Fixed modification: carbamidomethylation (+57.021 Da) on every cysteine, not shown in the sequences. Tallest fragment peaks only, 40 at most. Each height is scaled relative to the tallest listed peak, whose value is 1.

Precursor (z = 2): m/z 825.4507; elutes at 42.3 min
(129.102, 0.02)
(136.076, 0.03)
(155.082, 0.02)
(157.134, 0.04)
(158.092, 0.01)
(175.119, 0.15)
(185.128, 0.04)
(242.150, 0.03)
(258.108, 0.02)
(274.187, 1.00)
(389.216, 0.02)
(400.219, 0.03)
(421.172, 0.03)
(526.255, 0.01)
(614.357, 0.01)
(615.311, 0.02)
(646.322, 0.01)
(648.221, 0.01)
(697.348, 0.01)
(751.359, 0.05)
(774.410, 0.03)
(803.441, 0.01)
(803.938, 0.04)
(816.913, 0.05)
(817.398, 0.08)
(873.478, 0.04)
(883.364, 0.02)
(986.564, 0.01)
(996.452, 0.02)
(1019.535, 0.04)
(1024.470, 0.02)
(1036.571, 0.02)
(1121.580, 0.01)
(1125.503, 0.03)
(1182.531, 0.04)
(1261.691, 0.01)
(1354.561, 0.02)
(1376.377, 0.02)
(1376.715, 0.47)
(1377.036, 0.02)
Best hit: SALQLTPAPRPEDVR (90%)
Mods: none
Chemical formula: C71H120N22O23
Monoisotopic mass: 1648.8897 Da
Explained intensity: 73%
Protein match: DUF4440 domain-containing protein (MXAN_0769, Q1DE88)
Residues: 10-24
Order taken from the database: S1-Q4, L5-T6, P7-R10, P11-E12
Annotated peaks:
(129.102, 0.02) [?]
(136.076, 0.03) [?]
(155.082, 0.02) [?]
(157.134, 0.04) [int AL-CO]
(158.092, 0.01) [y1-NH3]
(175.119, 0.15) [y1]
(185.128, 0.04) [int AL]
(242.150, 0.03) [int LQ]
(258.108, 0.02) [?]
(274.187, 1.00) [y2]
(389.216, 0.02) [y3]
(400.219, 0.03) [b4]
(421.172, 0.03) [?]
(526.255, 0.01) [?]
(614.357, 0.01) [b6]
(615.311, 0.02) [y5]
(646.322, 0.01) [?]
(648.221, 0.01) [?]
(697.348, 0.01) [?]
(751.359, 0.05) [?]
(774.410, 0.03) [?]
(803.441, 0.01) [?]
(803.938, 0.04) [?]
(816.913, 0.05) [?]
(817.398, 0.08) [?]
(873.478, 0.04) [?]
(883.364, 0.02) [?]
(986.564, 0.01) [?]
(996.452, 0.02) [?]
(1019.535, 0.04) [y9-NH3]
(1024.470, 0.02) [?]
(1036.571, 0.02) [?]
(1121.580, 0.01) [?]
(1125.503, 0.03) [?]
(1182.531, 0.04) [?]
(1261.691, 0.01) [b12]
(1354.561, 0.02) [?]
(1376.377, 0.02) [?]
(1376.715, 0.47) [b13]
(1377.036, 0.02) [?]

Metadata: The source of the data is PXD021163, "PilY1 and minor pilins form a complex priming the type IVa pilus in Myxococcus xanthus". Organism(s): Myxococcus xanthus DK 1622. The sample: strain: DK1622 derivative. Proteins were digested with trypsin. Spectra from Q Exactive.